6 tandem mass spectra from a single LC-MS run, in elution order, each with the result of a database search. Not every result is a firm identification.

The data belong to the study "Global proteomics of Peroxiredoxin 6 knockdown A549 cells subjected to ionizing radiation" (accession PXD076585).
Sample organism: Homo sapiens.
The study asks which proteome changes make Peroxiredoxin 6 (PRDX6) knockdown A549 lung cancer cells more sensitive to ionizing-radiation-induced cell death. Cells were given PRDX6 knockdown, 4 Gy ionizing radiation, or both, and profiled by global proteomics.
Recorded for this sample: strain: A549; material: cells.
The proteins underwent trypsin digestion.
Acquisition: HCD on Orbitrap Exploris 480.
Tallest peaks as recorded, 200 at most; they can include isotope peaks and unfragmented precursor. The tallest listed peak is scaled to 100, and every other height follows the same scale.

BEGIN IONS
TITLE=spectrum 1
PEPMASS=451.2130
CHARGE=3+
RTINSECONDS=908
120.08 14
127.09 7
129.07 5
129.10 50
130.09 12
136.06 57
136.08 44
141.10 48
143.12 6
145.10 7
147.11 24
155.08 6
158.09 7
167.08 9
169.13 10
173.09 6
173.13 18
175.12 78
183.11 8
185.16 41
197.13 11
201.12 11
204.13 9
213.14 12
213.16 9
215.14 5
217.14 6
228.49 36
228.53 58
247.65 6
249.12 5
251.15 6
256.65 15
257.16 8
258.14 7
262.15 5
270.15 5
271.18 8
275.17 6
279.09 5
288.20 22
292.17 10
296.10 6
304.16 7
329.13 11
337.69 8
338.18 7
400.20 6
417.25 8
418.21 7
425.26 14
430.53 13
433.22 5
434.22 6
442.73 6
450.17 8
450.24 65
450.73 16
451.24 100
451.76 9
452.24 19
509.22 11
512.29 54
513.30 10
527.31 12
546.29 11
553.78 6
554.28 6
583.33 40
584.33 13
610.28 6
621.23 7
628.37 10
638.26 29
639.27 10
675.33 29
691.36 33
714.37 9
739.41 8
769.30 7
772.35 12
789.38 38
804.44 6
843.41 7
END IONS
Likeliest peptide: K[+57.0215]C[+57.0215]YEMASHLR (prob. 45%) or [+57.0215]-KC[+57.0215]YEMASHLR (prob. 25%)
Same sequence; the site is what is uncertain.
Peak assignments under the best match: 175.12 y1 | 512.29 y4 | 136.08 imm. Y | 583.33 y5 | 638.26 b4 | 288.20 y2 | 256.65 y4++ | 425.26 y3 | 584.33 y5 iso1 | 213.14 y3++ | 329.13 b2-NH3 | 509.22 b3 | 513.30 y4 iso1 | 292.17 y5++ | 639.27 b4 iso1 | 714.37 y6 | 271.18 y2-NH3 | 843.41 y7 | 158.09 y1-NH3 | 338.18 internal SHL | 769.30 b5 | 621.23 b4-NH3 | 247.65 y4-H2O++

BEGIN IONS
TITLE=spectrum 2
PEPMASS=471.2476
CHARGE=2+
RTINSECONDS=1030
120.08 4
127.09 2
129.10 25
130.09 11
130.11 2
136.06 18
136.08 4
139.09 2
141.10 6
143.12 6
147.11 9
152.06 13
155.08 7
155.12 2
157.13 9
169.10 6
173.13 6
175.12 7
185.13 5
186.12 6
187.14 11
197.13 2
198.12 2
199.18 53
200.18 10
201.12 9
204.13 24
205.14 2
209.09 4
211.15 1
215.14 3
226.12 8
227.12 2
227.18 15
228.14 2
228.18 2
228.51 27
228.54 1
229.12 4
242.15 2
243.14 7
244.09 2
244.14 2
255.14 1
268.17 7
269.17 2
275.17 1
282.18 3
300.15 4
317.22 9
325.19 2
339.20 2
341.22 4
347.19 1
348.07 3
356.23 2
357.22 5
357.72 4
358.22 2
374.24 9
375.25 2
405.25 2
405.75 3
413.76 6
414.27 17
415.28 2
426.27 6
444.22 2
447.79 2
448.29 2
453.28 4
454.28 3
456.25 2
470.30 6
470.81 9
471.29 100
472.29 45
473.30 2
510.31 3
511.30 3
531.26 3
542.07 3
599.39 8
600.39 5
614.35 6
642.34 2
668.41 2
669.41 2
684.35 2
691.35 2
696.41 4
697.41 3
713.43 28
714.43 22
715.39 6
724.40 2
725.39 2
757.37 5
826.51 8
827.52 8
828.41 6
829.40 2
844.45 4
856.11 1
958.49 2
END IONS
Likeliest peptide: no peptide assigned

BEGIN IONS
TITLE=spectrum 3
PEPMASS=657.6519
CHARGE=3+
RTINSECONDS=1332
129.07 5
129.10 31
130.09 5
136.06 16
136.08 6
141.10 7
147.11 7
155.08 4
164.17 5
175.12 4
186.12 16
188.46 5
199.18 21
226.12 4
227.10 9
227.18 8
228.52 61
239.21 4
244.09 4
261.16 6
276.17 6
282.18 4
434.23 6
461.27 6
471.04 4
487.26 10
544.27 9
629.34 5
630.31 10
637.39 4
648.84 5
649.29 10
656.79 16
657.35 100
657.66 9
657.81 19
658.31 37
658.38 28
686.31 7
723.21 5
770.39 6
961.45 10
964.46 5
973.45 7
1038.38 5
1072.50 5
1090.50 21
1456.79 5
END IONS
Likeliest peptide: K[+57.0215]ETKPEPMEEDLPENK (prob. 20%) or KETK[+57.0215]PEPMEEDLPENK (prob. 10%)
Same sequence; the site is what is uncertain.
Peak assignments under the best match: 129.10 y1-H2O | 487.26 y4 | 686.31 b11++ | 147.11 y1 | 973.45 y8 | 261.16 y2 | 434.23 b7++ | 130.09 y1-NH3

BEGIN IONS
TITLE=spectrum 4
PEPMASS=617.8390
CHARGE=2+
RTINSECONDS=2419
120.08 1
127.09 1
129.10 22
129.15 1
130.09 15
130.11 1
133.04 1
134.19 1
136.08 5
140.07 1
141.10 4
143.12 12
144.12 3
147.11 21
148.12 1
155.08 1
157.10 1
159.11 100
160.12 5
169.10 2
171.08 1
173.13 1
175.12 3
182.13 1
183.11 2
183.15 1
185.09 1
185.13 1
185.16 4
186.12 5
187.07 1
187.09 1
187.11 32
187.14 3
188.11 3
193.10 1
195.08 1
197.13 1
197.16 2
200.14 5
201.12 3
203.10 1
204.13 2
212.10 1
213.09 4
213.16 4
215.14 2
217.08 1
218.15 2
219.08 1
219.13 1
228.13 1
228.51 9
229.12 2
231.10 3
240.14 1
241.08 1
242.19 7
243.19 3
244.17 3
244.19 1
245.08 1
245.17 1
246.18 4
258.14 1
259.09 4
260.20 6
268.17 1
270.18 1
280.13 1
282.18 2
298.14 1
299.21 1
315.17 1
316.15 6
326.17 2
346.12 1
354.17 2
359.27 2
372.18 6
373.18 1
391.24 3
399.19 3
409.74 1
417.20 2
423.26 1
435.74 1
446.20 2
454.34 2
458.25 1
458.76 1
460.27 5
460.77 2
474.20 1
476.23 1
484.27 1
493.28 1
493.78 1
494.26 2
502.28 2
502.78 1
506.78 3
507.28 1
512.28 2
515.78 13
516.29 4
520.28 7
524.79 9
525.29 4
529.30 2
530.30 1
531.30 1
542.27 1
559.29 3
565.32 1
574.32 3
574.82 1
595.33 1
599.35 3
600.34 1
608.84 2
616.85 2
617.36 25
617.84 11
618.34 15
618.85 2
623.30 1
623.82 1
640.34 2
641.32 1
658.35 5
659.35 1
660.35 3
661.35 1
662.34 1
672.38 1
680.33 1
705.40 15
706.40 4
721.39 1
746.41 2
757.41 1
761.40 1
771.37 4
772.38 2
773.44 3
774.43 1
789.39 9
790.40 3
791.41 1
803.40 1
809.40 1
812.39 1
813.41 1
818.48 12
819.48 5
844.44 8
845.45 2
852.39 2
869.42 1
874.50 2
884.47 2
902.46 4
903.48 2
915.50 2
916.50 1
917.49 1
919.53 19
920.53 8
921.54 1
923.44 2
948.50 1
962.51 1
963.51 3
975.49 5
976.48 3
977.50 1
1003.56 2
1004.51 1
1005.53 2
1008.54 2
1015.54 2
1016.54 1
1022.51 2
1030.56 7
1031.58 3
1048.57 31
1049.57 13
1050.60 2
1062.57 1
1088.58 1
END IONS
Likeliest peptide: SVETLK[+57.0215]EMIK (prob. 70%)
Peak assignments: 159.11 a2 | 187.11 b2 | 1048.57 y8 | 129.10 y1-H2O | 147.11 y1 | 919.53 y7 | 705.40 y5 | 130.09 y1-NH3 | 618.34 precursor++ iso1 | 1049.57 y8 iso1 | 515.78 y8-H2O++ | 818.48 y6 | 617.84 precursor++ | 524.79 y8++ | 920.53 y7 iso1 | 844.44 b7 | 242.19 y2-H2O | 1030.56 y8-H2O | 520.28 y4 | 260.20 y2 | 316.15 b3 | 975.49 b8 | 460.27 y7++ | 819.48 y6 iso1 | 160.12 a2 iso1 | 516.29 y8-H2O++ iso1 | 706.40 y5 iso1 | 525.29 y8++ iso1 | 213.09 internal ET-H2O | 559.29 internal LK[+57.0215]EM | 574.32 y9++ | 187.14 internal TL-CO | 391.24 y3 | 243.19 y2-H2O iso1 | 399.19 b4-H2O | 188.11 b2 iso1 | 201.12 internal VE-CO | 231.10 internal ET | 417.20 b4 | 502.28 y4-H2O | 169.10 b2-H2O | 529.30 internal ETLK[+57.0215] | 845.45 b7 iso1 | 608.84 precursor-H2O++ | 215.14 internal TL | 460.77 y7++ iso1 | 618.85 precursor++ iso2 | 229.12 internal VE | 512.28 b5-H2O | 446.20 internal K[+57.0215]EM | 921.54 y7 iso2 | 130.11 y1-H2O iso1 | 530.30 internal ETLK[+57.0215] iso1 | 409.74 y6++ | 203.10 internal ET-CO | 299.21 internal LK[+57.0215] | 298.14 b3-H2O | 565.32 y9-H2O++ | 574.82 y9++ iso1 | 148.12 y1 iso1 | 244.19 y2-H2O iso2 | 197.13 internal TL-H2O

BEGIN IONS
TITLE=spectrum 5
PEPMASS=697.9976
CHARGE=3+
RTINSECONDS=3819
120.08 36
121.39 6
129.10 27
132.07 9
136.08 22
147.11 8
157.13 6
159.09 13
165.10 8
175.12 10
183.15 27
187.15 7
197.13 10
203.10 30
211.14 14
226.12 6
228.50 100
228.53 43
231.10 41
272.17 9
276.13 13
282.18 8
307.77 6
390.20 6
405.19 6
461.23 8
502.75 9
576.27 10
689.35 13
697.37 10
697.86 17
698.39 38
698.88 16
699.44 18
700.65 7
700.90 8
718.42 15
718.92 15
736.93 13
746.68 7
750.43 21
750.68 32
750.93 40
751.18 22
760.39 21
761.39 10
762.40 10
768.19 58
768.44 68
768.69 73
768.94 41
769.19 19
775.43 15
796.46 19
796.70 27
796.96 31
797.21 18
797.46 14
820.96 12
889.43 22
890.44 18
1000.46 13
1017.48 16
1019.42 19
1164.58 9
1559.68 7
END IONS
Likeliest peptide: KKEENSTEEQALEDQ[+0.9840]NAK (prob. 50%) or KKEENSTEEQALEDQN[+0.9840]AK (prob. 35%)
Same sequence; the site is what is uncertain.
Taxon: Homo sapiens
Peak assignments under the best match: 129.10 b2++ | 889.43 y8 | 890.44 y8 iso1 | 1017.48 y9 | 1000.46 y9-NH3 | 576.27 y5 | 147.11 y1 | 461.23 y4 | 1559.68 y14-H2O

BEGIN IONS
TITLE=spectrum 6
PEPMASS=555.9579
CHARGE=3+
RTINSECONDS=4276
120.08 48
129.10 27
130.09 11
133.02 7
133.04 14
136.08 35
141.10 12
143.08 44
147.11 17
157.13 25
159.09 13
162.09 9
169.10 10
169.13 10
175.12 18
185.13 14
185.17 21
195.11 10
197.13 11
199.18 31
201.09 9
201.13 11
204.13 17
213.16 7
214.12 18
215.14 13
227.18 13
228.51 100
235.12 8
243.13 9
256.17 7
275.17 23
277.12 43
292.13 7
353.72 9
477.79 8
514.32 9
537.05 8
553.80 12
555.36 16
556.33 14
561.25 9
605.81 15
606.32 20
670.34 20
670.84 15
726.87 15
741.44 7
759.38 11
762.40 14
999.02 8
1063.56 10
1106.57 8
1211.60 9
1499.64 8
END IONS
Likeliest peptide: AAALEFLNRFE[+57.0215]EAK (prob. 15%) or AAALEFLNRFEE[+57.0215]AK (prob. 15%)
Same sequence; the site is what is uncertain.
Peak assignments under the best match: 120.08 imm. F | 143.08 b2 | 129.10 y1-H2O | 670.34 y10++ | 214.12 b3 | 147.11 y1 | 670.84 y10++ iso1 | 605.81 y9++ | 726.87 y11++ | 762.40 y12++ | 201.13 y2-NH3 | 130.09 y1-NH3 | 1063.56 y8 | 256.17 internal AAL